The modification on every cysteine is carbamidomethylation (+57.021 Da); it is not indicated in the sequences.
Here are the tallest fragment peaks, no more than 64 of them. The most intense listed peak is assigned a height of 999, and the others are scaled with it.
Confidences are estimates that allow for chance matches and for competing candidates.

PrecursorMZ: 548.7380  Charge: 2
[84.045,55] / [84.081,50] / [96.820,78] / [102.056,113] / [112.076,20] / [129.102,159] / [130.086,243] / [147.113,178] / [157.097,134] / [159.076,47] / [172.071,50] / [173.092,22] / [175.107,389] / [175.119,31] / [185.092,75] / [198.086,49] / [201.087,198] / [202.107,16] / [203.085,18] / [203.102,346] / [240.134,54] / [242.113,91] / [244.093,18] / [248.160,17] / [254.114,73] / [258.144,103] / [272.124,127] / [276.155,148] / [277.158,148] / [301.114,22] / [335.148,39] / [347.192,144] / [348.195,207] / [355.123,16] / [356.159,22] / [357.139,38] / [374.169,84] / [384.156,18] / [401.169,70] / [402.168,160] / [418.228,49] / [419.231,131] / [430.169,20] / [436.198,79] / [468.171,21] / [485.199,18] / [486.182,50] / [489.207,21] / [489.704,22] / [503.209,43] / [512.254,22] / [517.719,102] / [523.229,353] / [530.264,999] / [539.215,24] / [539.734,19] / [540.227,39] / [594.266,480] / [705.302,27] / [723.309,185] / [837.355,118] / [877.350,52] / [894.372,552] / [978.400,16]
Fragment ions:
ion	m/z
y(1)	175.12
y(2)	335.15
y(3)	436.20
y(4)	523.23
y(5)	594.27
y(6)	723.31
y(7)	837.36
y(8)	894.37
b(2)	203.10
b(4)	374.17
b(5)	503.21
y(6)-H2O	705.30
y(8)-NH3	877.35
y(9)-NH3	978.40
y(9)-H2O++	489.21
y(9)-NH3++	489.70
b(2)-H2O	185.09
b(3)-H2O	242.11
b(4)-H2O	356.16
b(4)-NH3	357.14
b(5)-H2O	485.20
b(5)-NH3	486.18
a(2)	175.11
prec-H2O++	539.73
prec-NH3++	540.23
internal-TG	159.08
internal-GN	172.07
internal-EA-CO	173.09
internal-EA	201.09
internal-NE	244.09
internal-GNE	301.11
imm E-H2O	84.05
imm E	102.06
Putative peptide: TTGNEASTCR
Match confidence: 99%
Alternative assignments: none found
PTMs: only the fixed ones
Theoretical neutral mass: 1095.4615 Da
Precursor error: -0.0 ppm
Bonds covered: 8 of 9
Neutral mass: 1095.461 Da

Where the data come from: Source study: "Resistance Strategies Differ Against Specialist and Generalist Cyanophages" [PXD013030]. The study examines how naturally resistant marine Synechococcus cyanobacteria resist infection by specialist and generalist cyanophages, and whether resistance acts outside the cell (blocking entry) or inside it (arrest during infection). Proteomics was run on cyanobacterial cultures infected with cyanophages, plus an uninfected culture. The sample: organism: Synechococcus; treatment: uninfected. Digest: trypsin. Setup: Q Exactive, HCD.